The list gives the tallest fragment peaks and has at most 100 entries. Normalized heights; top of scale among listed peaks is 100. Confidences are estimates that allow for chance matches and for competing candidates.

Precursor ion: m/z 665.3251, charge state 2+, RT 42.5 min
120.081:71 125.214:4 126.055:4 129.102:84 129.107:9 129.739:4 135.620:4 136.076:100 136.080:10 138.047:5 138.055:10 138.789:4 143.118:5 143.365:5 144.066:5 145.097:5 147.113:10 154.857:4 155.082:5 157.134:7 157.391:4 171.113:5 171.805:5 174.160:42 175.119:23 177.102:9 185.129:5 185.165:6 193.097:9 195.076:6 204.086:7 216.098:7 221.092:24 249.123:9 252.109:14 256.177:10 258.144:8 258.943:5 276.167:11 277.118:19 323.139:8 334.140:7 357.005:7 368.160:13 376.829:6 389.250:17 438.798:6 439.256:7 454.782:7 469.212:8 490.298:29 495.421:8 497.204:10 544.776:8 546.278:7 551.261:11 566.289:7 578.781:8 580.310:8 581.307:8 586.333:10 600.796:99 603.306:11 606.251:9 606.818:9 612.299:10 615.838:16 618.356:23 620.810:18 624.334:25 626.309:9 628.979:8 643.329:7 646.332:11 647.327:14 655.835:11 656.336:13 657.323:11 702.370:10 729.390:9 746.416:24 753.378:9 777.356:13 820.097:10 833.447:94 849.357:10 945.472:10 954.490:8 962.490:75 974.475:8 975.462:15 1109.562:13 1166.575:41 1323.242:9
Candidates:
1. YGFESQQTLTR, 99%
Chemical formula: C58H88N16O20 | Explained intensity: 45% | Bonds covered: 10 of 10 | Measured neutral mass: 1328.636 Da
Fragment annotation: 175.12 = y1; 276.17 = y2; 389.25 = y3; 490.30 = y4; 618.36 = y5; 746.42 = y6; 833.45 = y7; 962.49 = y8; 1109.56 = y9; 1166.58 = y10; 221.09 = b2; 368.16 = b3; 497.20 = b4; 729.39 = y6-NH3; 945.47 = y8-NH3; 546.28 = y9-H2O++; 193.10 = a2; 216.10 = int(SQ); 249.12 = int(FE-CO); 277.12 = int(FE); 334.14 = int(GFE); 120.08 = immonium F; 136.08 = immonium Y

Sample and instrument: The proteins had been digested by trypsin. Source instrument: Q Exactive HF.